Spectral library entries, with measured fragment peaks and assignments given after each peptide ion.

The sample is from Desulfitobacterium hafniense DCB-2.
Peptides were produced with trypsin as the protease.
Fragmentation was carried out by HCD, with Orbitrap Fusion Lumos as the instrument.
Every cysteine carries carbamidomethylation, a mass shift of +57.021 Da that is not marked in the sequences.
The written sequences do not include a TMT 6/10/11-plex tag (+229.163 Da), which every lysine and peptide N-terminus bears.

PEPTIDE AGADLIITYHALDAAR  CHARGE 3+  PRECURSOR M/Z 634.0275
110.0721 29 imm H
120.0817 13
136.0768 19 imm Y
158.0937 6 y_1-NH3
166.0876 13
175.1203 16 y_1
178.2492 7
178.2560 7
182.0826 7
201.1249 6
209.1049 9 int. HA
229.1312 4 y_2-NH3
230.1720 26 tag ion
237.1253 4
265.1568 10
283.1312 9
300.1577 6 int. ADL
301.1320 7 int. YH
317.1958 33 y_3
327.6952 4
328.1167 11
367.2324 8
377.2068 11 y_7^2
402.1805 4 int. TYH
429.2698 4 b_3
432.2238 6 y_4
446.9223 5
447.2570 8
472.2759 17
492.3280 4
506.3257 32
544.2978 100 b_4
585.3606 12
612.3665 15
616.3461 37 y_6
629.3870 5 a_5
654.3829 10
657.3826 87 b_5
669.8799 83 y_12-H2O^2
672.3933 10
726.4233 24
726.9243 28
742.4714 7 a_6
745.4468 4
747.9437 9
748.4451 10
753.4058 25 y_7
755.4296 21
761.9413 40
762.4426 48
770.4672 49 b_6
773.4413 27
805.4874 4
818.4850 4
818.9856 6
868.5164 6
883.5524 9 b_7
886.5264 11
916.4699 15 y_8
966.5894 11 b_8-H2O
984.6003 5 b_8
985.5989 7
1017.5183 25 y_9
1130.6023 10 y_10
Confidence: 99%